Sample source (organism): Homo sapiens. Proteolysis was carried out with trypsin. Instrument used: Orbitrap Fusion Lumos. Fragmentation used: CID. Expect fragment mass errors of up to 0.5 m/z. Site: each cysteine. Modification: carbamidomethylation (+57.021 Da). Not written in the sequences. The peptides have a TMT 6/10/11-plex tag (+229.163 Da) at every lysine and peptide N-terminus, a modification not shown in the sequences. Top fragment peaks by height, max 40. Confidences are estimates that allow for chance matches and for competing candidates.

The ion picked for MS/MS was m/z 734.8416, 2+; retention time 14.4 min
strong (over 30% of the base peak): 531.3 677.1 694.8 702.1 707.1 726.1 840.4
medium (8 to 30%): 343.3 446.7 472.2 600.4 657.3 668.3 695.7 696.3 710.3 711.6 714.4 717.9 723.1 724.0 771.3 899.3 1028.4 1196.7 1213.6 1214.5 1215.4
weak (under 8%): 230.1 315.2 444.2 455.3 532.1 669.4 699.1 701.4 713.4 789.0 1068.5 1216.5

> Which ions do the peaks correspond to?
531.3  y5
343.3  b1
472.2  b2
600.4  b3
714.4  b4
657.3  y7-H3PO4
771.3  y8-H3PO4
1028.4  y10-H3PO4
455.3  b2-NH3
696.3  b4-H2O
840.4  b6-H3PO4
1068.5  b8-H3PO4
1196.7  b10-H3PO4
315.2  a1
444.2  a2
726.1  prec-H2O^2

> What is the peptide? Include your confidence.
1. LEQNGS(+79.97)PMGAR, probability 0.99

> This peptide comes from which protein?
DNA-binding protein SATB2 (SATB2, Q9UPW6), residues 34 to 44.

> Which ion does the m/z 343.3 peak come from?
m/z 343.3 = b1; the first residue (L), charge 1+.

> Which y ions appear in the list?
y5.

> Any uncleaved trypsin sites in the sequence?
No, none.